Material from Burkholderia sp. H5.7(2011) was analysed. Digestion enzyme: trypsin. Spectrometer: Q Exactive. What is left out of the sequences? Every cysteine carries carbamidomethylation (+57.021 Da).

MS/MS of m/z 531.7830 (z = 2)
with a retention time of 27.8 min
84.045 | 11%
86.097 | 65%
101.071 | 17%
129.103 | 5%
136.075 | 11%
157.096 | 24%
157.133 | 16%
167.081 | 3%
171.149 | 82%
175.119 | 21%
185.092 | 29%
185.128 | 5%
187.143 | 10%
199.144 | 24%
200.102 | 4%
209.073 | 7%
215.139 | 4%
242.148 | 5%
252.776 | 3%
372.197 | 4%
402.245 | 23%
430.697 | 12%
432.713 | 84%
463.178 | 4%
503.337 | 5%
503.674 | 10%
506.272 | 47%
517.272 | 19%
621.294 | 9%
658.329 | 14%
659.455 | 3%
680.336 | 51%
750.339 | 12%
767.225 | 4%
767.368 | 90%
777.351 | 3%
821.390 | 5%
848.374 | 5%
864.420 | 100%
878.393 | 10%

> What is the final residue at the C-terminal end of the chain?
Arginine, R.

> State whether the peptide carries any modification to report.
No, nothing to report.

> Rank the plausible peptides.
VVPSYDQVR
P(correct): 0.99

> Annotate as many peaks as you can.
- 84.045: imm Q-NH3
- 101.071: imm Q
- 136.075: imm Y
- 157.096: PS-CO internal
- 167.081: PS-H2O internal
- 171.149: a2
- 175.119: y1
- 185.092: PS internal
- 199.144: b2
- 402.245: y3
- 432.713: y7++
- 517.272: y4
- 680.336: y5
- 750.339: y6-NH3
- 767.368: y6
- 864.420: y7